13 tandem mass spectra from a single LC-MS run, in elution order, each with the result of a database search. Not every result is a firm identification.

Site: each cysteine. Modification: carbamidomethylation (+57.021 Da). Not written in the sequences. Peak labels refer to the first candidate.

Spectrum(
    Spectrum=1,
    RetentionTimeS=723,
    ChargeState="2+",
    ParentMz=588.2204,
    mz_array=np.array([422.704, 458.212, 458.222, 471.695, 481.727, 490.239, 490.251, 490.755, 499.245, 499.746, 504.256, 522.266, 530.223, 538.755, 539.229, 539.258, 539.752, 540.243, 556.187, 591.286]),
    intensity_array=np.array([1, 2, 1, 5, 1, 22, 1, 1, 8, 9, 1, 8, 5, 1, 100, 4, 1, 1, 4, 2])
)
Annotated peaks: 522.266 -> y4; 504.256 -> y4-18; 591.286 -> y5-98; 556.187 -> b4-98; 539.229 -> p-98^2+
First choice: YS(+79.97)RS(+79.97)PYSR [medium] / Y(+79.97)SRS(+79.97)PYSR [very low]
From protein: Serine/arginine-rich splicing factor 8 (SRSF8, Q9BRL6)

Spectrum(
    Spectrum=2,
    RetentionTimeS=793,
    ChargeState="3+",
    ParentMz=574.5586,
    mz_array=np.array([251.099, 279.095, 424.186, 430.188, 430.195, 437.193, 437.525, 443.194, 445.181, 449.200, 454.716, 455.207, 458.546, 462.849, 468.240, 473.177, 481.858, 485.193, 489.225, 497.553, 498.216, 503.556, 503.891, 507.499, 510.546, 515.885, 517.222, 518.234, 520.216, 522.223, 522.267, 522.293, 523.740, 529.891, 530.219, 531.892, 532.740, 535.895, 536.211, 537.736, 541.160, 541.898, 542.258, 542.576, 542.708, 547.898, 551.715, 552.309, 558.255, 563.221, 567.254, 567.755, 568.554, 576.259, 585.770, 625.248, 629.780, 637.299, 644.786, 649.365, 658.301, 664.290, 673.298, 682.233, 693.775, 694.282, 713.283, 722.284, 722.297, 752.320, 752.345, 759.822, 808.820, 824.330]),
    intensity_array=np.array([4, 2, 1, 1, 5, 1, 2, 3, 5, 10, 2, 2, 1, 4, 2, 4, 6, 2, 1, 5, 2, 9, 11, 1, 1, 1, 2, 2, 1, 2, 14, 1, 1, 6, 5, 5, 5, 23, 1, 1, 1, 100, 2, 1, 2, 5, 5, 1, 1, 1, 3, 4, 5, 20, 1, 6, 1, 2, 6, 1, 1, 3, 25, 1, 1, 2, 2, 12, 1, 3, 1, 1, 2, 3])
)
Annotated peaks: 522.267 -> y4; 637.299 -> y5 +D; 752.320 -> y6 +D; 454.716 -> y7^2+ +R; 625.248 -> y10^2+ +SSS(+79.97); 693.775 -> y11^2+ +H; 462.849 -> y11^3+; 722.284 -> y12^2+ +G; 481.858 -> y12^3+; 536.211 -> y13^3+ +Y; 279.095 -> b2 +DY; 473.177 -> b4 +GH; 682.233 -> b11^2+; 489.225 -> y8-98^2+; 532.740 -> y9-98^2+; 576.259 -> y10-98^2+; 644.786 -> y11-98^2+; 673.298 -> y12-98^2+; 713.283 -> y12-18^2+; 551.715 -> b10-98^2+; 251.099 -> a2; 445.181 -> a4; 541.898 -> p-98^3+; 568.554 -> p-18^3+; 694.282 -> y11^2+ 13C
First choice: DYGHSSS(+79.97)RDDYPSR [fairly high] / DYGHSS(+79.97)SRDDYPSR [very low]
Calculated mass: 1720.6479 Da
Bond coverage: 9 of 13

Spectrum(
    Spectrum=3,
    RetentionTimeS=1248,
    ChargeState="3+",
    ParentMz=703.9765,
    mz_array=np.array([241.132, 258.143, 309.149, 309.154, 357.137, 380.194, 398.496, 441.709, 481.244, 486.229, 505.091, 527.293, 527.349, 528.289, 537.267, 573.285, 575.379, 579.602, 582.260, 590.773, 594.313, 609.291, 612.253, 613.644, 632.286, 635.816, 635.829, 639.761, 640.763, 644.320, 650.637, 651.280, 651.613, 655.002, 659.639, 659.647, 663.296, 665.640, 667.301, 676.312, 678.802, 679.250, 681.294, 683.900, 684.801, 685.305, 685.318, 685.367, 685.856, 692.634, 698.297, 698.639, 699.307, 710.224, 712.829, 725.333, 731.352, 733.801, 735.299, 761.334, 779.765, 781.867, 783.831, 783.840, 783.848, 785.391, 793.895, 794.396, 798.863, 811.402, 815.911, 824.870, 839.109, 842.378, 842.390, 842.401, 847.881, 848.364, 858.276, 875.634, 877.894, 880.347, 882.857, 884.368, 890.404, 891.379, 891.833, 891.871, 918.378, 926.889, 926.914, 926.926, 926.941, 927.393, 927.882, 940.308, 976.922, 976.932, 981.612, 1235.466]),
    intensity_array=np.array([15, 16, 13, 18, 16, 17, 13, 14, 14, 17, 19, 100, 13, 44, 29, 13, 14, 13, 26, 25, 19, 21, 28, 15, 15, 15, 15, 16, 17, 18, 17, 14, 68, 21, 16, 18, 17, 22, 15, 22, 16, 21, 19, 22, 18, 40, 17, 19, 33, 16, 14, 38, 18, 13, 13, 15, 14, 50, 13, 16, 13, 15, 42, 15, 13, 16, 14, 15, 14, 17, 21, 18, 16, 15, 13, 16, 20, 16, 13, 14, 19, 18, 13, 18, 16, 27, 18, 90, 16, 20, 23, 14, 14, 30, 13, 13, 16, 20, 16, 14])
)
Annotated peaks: 527.293 -> y5; 639.761 -> y11^2+; 733.801 -> y13^2+ +ST; 891.379 -> y16^2+ +SEV; 926.889 -> y17^2+ +A; 651.280 -> y18^3+ +V; 258.143 -> b3 +ASV; 644.320 -> b7; 731.352 -> b8 +S; 590.773 -> y11-98^2+; 684.801 -> y13-98^2+; 798.863 -> y15-98^2+; 842.378 -> y16-98^2+; 882.857 -> y16-17^2+; 877.894 -> y17-98^2+; 918.378 -> y17-17^2+; 880.347 -> b17-18^2+; 698.297 -> p-17^3+
First choice: ASVASEVSTTS(+79.97)STS(+79.97)KPPTGR [very low] / ASVASEVSTTS(+79.97)S(+79.97)TSKPPTGR [very low] / ASVASEVSTTSS(+79.97)TS(+79.97)KPPTGR [very low] / ASVASEVSTT(+79.97)SSTS(+79.97)KPPTGR [very low]

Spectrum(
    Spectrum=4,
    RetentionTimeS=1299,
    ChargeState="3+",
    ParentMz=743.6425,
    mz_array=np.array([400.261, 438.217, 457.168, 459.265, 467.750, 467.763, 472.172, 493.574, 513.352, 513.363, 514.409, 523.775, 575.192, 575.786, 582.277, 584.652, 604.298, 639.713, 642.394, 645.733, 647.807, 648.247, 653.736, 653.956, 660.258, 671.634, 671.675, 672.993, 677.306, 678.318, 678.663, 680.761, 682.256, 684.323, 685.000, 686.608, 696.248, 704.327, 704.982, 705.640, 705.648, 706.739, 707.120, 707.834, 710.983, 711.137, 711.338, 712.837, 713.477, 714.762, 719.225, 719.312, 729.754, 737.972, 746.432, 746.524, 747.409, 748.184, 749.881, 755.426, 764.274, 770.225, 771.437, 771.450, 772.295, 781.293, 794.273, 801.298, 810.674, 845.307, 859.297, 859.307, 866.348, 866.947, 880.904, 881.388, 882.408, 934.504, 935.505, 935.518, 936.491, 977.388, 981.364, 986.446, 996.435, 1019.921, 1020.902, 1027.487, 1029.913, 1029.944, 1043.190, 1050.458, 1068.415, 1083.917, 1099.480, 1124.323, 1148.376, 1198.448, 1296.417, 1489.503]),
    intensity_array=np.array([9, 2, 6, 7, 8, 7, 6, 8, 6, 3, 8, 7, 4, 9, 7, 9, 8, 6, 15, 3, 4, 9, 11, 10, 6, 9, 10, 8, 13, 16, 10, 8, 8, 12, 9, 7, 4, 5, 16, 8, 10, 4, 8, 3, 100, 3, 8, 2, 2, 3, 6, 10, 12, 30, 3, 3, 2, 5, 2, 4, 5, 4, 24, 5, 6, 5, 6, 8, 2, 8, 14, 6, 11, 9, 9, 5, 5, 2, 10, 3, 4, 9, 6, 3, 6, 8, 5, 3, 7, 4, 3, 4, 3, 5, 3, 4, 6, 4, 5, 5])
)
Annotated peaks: 400.261 -> y3 +PKR; 513.352 -> y4 +I; 642.394 -> y5 +E; 771.437 -> y6 +E; 934.504 -> y7 +Y; 467.750 -> y7^2+; 575.786 -> y9^2+ +SE; 604.298 -> y10^2+ +G; 880.904 -> y14^2+; 729.754 -> b12^2+; 794.273 -> b13^2+ +E; 981.364 -> b9-98; 1068.415 -> b10-98; 1148.376 -> b10-18; 680.761 -> b12-98^2+; 866.348 -> b15-98^2+; 710.983 -> p-98^3+; 737.972 -> p-17^3+
First choice: T(+79.97)ASETRS(+79.97)EGSEYEEIPKR [low] / TAS(+79.97)ETRS(+79.97)EGSEYEEIPKR [very low] / T(+79.97)ASET(+79.97)RSEGSEYEEIPKR [very low] / T(+79.97)AS(+79.97)ETRSEGSEYEEIPKR [very low]
From protein: Protein PRRC2A (PRRC2A, P48634)
Protein positions: 1083-1100

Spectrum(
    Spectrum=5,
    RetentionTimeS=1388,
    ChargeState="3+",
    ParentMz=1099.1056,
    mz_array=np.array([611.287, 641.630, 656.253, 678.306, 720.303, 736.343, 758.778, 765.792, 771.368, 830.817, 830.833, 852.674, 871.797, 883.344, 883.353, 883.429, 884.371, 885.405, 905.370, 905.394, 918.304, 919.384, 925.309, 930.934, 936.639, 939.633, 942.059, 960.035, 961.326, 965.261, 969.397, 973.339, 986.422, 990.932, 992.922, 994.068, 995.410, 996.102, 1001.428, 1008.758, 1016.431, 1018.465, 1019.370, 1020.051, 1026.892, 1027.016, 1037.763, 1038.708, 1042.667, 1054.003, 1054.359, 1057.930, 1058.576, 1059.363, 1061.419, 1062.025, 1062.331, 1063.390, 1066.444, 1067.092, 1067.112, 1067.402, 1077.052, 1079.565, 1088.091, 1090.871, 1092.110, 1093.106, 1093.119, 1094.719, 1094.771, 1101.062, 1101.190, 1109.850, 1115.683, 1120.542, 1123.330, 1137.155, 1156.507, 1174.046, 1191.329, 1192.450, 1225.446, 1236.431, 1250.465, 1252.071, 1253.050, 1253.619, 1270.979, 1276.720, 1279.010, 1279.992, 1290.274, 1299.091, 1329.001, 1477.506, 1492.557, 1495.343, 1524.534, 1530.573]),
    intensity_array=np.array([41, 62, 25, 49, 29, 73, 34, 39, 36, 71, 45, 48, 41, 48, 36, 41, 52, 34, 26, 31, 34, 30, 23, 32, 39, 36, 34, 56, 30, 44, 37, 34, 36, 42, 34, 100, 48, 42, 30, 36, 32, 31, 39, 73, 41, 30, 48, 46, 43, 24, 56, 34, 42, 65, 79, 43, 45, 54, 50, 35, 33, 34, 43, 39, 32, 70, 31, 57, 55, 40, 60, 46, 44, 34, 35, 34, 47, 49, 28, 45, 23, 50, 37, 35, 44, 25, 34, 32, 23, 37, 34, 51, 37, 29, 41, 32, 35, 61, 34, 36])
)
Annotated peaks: 1530.573 -> y15; 765.792 -> y15^2+; 771.368 -> b7; 885.405 -> b9 +GG; 1016.431 -> b10 +M; 1067.402 -> y20-17^2+; 1225.446 -> y23-18^2+; 1066.444 -> p-98^3+; 1093.106 -> p-18^3+
First choice: LAQDSQQGGMES(+79.97)PQVEADSGDGDSSEYQDGK [very low] / LAQDSQQGGMESPQVEADSGDGDSS(+79.97)EYQDGK [very low] / LAQDSQQGGMESPQVEADSGDGDS(+79.97)SEYQDGK [very low]

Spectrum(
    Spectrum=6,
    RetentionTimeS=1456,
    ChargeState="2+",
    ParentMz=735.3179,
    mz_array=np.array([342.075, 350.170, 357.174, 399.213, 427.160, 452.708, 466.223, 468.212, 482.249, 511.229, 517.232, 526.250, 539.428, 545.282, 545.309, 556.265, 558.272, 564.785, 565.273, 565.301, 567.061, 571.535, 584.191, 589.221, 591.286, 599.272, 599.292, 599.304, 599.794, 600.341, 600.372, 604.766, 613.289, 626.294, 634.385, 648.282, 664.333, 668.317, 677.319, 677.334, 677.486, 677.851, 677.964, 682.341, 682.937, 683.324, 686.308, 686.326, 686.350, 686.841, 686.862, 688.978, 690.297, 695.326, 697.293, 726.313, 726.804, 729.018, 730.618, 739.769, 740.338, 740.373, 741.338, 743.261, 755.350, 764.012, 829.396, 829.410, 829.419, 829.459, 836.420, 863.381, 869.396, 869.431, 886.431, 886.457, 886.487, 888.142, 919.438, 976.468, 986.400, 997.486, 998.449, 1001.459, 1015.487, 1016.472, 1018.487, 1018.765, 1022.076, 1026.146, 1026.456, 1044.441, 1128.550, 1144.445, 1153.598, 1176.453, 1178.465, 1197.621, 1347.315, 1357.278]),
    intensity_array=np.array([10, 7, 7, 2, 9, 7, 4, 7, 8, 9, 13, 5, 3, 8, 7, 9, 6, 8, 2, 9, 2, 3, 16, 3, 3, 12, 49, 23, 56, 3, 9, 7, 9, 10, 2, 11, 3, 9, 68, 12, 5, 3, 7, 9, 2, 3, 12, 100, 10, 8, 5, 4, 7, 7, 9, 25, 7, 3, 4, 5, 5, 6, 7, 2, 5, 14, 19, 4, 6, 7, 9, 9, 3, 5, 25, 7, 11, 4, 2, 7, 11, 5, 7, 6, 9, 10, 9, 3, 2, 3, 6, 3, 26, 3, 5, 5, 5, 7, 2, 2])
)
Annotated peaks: 545.282 -> y4; 682.341 -> y5 +H; 829.410 -> y6 +F; 886.431 -> y7 +G; 1015.487 -> y8 +E; 1128.550 -> y9 +L; 564.785 -> y9^2+; 648.282 -> y10^2+ +S(+79.97); 342.075 -> b3 +SSS(+79.97); 584.191 -> b5 +LE; 1176.453 -> b10; 869.396 -> y7-17; 998.449 -> y8-17; 556.265 -> y9-17^2+; 599.292 -> y10-98^2+; 357.174 -> b4-98; 690.297 -> b7-98; 686.326 -> p-98^2+; 726.313 -> p-18^2+; 726.804 -> p-17^2+; 599.794 -> y10-98^2+ 13C
First choice: SSS(+79.97)LEGFHNHFK [high]
Calculated mass: 1468.6136 Da
Bond coverage: 8 of 11
From protein: GRB2-associated-binding protein 1 (GAB1, Q13480)
Protein positions: 417-428

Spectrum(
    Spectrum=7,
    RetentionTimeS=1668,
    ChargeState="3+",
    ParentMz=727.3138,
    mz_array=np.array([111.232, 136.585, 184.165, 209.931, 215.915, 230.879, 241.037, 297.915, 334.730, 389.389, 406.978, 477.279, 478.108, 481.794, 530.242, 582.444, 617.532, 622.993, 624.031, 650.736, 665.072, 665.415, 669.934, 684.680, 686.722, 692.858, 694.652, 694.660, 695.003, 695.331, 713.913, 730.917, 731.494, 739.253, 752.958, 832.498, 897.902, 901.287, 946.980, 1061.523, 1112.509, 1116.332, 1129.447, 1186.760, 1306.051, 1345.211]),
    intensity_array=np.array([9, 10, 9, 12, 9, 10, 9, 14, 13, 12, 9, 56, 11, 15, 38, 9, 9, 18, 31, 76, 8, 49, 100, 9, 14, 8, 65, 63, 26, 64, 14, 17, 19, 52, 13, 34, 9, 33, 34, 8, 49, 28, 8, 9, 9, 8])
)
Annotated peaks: 477.279 -> y4; 832.498 -> y7 +EII; 739.253 -> b12^2+; 694.652 -> p-98^3+
First choice: NDREY(+79.97)DSGDTDEIIAMKK [low] / NDREYDS(+79.97)GDTDEIIAMKK [very low]

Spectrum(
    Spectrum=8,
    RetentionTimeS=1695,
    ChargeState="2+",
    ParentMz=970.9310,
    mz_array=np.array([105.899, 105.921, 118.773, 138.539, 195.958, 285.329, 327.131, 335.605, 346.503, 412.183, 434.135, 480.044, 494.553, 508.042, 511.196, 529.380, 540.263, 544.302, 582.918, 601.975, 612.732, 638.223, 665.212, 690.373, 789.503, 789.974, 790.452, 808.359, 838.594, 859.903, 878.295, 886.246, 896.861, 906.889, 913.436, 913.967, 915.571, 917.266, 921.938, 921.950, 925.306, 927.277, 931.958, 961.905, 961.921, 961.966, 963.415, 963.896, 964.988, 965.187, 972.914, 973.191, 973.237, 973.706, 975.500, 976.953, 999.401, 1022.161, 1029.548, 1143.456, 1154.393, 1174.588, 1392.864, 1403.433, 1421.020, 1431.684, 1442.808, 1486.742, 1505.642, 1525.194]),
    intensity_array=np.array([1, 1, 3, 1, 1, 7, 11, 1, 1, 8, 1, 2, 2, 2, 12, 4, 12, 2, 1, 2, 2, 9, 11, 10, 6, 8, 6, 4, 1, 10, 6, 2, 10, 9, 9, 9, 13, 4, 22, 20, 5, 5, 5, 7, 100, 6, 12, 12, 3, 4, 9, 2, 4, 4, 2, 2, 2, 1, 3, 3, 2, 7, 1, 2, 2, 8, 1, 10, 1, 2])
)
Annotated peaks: 529.380 -> y4; 1174.588 -> y9; 1431.684 -> y11 +QE; 638.223 -> b5; 1154.393 -> b9; 412.183 -> b4-98; 878.295 -> b7-18; 921.938 -> p-98^2+; 961.921 -> p-18^2+
First choice: EVNS(+79.97)QEEEEEELLRK [fairly high]
Calculated mass: 1939.8412 Da
Bond coverage: 5 of 14
From protein: BRCA1-A complex subunit RAP80 (UIMC1, Q96RL1)
Protein positions: 98-112

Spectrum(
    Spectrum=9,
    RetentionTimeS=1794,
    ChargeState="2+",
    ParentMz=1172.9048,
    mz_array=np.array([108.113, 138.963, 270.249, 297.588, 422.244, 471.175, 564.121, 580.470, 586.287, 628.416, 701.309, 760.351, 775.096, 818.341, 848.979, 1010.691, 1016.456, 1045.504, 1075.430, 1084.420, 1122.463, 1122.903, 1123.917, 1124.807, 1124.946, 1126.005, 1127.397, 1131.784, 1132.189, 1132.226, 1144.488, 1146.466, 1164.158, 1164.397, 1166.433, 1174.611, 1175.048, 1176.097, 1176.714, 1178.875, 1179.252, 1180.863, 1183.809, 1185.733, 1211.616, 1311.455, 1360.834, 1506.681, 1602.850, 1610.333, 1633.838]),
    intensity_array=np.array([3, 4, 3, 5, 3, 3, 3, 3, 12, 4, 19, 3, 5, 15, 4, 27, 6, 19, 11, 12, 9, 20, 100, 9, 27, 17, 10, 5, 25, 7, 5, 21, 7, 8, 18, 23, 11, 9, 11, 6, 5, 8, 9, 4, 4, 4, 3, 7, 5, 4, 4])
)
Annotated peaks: 586.287 -> y4; 701.309 -> y5 +D; 1123.917 -> p-98^2+; 1164.397 -> p-17^2+
First choice: T(+79.97)NREDCFES(+79.97)ESEDEFYK [very low] / TNREDCFES(+79.97)ES(+79.97)EDEFYK [very low] / T(+79.97)NREDCFESES(+79.97)EDEFYK [very low]

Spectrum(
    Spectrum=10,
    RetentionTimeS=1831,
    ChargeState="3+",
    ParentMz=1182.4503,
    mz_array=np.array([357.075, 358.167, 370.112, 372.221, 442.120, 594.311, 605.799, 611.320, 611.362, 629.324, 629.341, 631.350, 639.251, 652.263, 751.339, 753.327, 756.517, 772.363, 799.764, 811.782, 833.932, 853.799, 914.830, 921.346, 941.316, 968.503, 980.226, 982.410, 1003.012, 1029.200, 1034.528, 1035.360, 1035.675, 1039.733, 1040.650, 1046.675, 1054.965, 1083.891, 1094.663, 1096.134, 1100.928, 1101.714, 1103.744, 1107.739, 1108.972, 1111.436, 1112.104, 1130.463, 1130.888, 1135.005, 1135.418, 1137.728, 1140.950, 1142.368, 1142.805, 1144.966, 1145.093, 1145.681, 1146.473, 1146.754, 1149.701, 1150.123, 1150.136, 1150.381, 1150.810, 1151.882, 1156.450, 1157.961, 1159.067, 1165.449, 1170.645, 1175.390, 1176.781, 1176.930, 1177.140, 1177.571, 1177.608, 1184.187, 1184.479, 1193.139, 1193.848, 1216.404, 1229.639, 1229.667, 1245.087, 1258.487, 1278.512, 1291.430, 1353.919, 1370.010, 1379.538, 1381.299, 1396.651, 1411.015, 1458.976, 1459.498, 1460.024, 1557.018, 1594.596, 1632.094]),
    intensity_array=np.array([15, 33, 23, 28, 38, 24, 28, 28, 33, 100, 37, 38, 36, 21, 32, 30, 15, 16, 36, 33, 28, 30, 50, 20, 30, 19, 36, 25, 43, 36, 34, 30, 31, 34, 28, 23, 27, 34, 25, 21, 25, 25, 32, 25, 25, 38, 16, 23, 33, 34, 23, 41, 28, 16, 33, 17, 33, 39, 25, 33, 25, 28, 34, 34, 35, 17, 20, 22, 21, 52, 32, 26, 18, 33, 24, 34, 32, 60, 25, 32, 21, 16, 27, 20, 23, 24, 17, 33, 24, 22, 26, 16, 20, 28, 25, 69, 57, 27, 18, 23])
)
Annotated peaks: 1035.360 -> y8; 639.251 -> y10^2+ +IE; 1083.891 -> y18^2+; 1353.919 -> y22^2+; 1594.596 -> y27^2+; 358.167 -> b5; 629.324 -> b8 +TGI; 968.503 -> b11 +PLE; 611.320 -> b8-18; 1176.781 -> p-17^3+
First choice: GASAATGIPLES(+79.97)DEDSNDNDNDIENENCM(+15.99)HTN [very low] / GASAATGIPLESDEDS(+79.97)NDNDNDIENENCM(+15.99)HTN [very low]

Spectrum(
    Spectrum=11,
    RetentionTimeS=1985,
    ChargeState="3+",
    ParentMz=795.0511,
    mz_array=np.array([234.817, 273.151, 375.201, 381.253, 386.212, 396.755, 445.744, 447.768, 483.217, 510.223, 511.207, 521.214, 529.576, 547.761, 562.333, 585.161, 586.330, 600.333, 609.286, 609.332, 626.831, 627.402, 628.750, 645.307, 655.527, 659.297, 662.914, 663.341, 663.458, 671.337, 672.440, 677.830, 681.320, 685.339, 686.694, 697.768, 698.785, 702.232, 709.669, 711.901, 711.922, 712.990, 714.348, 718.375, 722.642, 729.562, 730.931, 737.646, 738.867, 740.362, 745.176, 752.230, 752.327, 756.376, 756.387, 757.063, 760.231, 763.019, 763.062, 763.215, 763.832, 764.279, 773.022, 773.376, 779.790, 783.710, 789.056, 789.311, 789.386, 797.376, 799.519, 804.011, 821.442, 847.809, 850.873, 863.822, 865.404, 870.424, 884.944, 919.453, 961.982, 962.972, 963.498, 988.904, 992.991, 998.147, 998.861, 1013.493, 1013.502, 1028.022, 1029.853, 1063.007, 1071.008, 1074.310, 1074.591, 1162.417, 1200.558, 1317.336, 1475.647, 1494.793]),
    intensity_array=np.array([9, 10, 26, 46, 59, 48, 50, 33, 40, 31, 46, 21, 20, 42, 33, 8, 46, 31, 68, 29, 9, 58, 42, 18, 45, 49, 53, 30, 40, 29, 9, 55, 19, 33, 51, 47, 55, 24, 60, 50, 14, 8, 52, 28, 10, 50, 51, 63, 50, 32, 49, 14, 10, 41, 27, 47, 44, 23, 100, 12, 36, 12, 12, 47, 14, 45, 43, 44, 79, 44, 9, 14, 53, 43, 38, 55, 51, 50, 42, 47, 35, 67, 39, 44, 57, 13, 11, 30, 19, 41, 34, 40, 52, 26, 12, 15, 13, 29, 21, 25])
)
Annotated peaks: 445.744 -> y7^2+; 677.830 -> y11^2+; 919.453 -> y15^2+; 962.972 -> y16^2+ +S; 1071.008 -> y18^2+ +SE; 645.307 -> b6; 773.376 -> b7 +Q; 396.755 -> y7-98^2+; 797.376 -> y13-17^2+; 1475.647 -> b13-18; 789.056 -> p-18^3+; 789.386 -> p-17^3+
First choice: ELSESVQQQST(+79.97)PVPLIS(+79.97)PKR [low] / ELSESVQQQS(+79.97)TPVPLIS(+79.97)PKR [low]
From protein: MYND-type zinc finger-containing chromatin reader ZMYND8 (ZMYND8, Q9ULU4)
Protein positions: 531-550

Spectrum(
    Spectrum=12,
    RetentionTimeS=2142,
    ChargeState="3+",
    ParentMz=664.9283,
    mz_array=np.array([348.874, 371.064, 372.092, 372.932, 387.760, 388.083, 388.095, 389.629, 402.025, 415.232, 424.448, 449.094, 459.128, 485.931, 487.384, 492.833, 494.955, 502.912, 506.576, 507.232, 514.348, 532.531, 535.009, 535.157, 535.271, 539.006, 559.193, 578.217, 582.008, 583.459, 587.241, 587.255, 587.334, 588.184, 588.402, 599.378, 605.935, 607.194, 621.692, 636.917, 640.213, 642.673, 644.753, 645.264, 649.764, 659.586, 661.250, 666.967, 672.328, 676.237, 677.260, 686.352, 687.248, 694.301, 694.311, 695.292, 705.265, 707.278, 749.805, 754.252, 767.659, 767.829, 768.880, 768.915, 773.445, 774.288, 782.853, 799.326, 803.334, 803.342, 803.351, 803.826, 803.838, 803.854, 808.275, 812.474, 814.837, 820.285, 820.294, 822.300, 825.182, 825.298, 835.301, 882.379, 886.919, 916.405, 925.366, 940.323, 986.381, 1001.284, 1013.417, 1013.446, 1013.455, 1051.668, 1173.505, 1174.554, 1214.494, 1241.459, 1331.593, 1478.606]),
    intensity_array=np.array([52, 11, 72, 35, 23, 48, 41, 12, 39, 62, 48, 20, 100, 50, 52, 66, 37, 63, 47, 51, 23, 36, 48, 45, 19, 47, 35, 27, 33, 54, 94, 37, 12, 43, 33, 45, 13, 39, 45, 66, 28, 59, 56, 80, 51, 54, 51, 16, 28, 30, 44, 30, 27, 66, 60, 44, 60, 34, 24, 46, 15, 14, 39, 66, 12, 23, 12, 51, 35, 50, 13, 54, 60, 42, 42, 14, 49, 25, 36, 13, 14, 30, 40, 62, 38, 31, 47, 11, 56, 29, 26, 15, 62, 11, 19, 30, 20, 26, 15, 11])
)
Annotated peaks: 535.271 -> y4; 672.328 -> y5 +H; 916.405 -> y7 +DE; 1013.455 -> y8 +P; 507.232 -> y8^2+; 1173.505 -> y9 +C; 587.241 -> y9^2+; 644.753 -> y10^2+ +D; 694.301 -> y11^2+ +V; 767.829 -> y12^2+ +F; 803.342 -> y13^2+ +A; 388.095 -> b3 +SGY(+79.97); 459.128 -> b4 +A; 705.265 -> b6 +FV; 820.294 -> b7 +D; 588.184 -> b5-18; 687.248 -> b6-18; 803.838 -> y13^2+ 13C
First choice: SGY(+79.97)AFVDCPDEHWAMK [fairly high]
Calculated mass: 1991.7583 Da
Bond coverage: 9 of 15
From protein: Insulin-like growth factor 2 mRNA-binding protein 1 (IGF2BP1, Q9NZI8)
Protein positions: 37-52

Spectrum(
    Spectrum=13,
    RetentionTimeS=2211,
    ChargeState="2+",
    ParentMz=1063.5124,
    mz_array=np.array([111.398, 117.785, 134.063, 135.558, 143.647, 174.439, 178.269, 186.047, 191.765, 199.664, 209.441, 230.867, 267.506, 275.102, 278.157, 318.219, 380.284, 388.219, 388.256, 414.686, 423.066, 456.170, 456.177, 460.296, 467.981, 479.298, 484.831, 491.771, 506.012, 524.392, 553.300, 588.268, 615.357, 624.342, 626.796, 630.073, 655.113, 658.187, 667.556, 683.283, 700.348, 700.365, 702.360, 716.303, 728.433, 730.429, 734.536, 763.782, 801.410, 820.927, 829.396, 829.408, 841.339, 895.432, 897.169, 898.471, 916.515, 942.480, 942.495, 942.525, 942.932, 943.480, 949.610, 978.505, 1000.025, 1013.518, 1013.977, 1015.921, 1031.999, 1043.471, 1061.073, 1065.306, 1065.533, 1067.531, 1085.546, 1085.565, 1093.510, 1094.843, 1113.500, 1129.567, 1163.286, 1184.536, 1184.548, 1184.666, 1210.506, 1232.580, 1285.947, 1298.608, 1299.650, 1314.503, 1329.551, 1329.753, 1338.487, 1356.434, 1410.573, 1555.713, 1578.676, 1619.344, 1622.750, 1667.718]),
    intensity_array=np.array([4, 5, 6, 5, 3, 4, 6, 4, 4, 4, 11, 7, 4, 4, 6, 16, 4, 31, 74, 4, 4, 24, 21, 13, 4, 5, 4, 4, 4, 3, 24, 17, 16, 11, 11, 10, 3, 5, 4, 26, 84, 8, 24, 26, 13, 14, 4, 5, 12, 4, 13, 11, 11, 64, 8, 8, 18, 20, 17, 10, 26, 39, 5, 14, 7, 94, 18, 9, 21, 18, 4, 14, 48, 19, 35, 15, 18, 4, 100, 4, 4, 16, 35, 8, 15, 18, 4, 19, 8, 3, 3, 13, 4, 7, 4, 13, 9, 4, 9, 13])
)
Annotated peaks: 388.256 -> y4; 728.433 -> y8; 895.432 -> y9 +S(+79.97); 1113.500 -> y11 +AM(+15.99); 1184.536 -> y12 +A; 1555.713 -> y15 +EEL; 942.932 -> y18^2+ +LSE; 700.348 -> b7; 829.396 -> b8 +E; 942.480 -> b9 +L; 1013.518 -> b10 +A; 1667.718 -> b16; 553.300 -> b6-18; 1578.676 -> b15-18
First choice: GAILSEEELAAM(+15.99)S(+79.97)PTAAAVAK [high]
Calculated mass: 2125.0014 Da
Bond coverage: 10 of 20
From protein: Nucleoprotein TPR (TPR, P12270)
Protein positions: 367-387

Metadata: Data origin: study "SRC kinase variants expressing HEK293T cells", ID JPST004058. The specimen is from Homo sapiens. Conditions of this sample: strain: HEK293T; material: cell lysate; extract: TiO2 phosphopeptide enrichment; genotype: GFP only (control). Digestion of the proteins employed trypsin.